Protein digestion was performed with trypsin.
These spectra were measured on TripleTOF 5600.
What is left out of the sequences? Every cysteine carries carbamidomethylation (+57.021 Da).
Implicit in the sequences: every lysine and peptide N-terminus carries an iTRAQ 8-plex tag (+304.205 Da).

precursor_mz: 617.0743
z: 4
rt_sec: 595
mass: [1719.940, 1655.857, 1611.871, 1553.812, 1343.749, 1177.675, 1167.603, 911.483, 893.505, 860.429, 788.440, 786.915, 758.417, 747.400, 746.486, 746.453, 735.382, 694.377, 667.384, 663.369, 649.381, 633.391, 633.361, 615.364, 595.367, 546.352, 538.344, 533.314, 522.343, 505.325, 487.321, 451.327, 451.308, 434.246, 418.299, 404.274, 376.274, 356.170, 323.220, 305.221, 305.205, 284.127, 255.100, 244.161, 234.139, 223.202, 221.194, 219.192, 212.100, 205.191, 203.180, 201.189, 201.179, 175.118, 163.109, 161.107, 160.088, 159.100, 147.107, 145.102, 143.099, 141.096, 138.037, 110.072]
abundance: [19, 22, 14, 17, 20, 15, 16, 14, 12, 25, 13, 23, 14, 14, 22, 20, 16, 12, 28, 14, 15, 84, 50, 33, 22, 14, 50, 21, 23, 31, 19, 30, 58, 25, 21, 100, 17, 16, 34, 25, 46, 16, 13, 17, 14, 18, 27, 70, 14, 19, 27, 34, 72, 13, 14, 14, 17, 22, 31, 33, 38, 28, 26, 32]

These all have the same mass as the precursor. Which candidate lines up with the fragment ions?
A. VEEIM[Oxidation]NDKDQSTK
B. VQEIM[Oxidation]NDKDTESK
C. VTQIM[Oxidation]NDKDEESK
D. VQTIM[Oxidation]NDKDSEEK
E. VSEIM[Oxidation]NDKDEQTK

Option: C; peptide: VTQIM[Oxidation]NDKDEESK.

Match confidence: 99%
Matched peaks: {"b(1)": 404.274, "y(1)": 451.327, "b(2)-H2O": 487.321, "b(2)": 505.325, "y(2)": 538.344, "b(3)-H2O": 615.364, "b(3)": 633.391, "y(3)-H2O": 649.381, "y(6)-H2O++": 663.369, "y(3)": 667.384, "b(4)": 746.486, "y(8)++": 786.915, "y(9)++": 860.429, "b(5)": 893.505, "y(6)": 1343.749, "y(9)-CH4SO": 1655.857}